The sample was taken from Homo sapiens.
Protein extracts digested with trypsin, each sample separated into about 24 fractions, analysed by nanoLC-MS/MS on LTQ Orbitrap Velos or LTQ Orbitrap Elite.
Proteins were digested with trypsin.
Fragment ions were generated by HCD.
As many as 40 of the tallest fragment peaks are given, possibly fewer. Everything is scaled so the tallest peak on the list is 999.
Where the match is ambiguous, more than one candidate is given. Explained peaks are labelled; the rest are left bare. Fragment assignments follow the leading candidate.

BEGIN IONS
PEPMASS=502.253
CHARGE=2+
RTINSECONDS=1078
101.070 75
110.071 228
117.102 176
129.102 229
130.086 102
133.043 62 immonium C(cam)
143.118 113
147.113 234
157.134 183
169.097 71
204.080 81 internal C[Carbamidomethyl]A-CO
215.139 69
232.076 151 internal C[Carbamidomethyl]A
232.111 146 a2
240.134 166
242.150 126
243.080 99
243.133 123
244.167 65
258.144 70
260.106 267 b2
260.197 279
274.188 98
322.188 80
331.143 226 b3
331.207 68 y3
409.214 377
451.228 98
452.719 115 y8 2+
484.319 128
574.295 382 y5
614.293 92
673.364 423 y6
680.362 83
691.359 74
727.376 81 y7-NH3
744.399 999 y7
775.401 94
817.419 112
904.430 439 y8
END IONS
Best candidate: VC[Carbamidomethyl]AVNEVGR (very strong, 99%)
Modifications: carbamidomethylation on C2; Molecular formula: C40H70N14O14S; Theoretical neutral mass: 1002.4917 Da; Intensity explained: 49%; Protein: Protein sidekick-1 (SDK1, Q7Z5N4); Residues: 743-751; Protein's organism: Homo sapiens; Observed mass: 1002.491 Da; Residues whose order the peaks leave open: N5-E6, V7-R9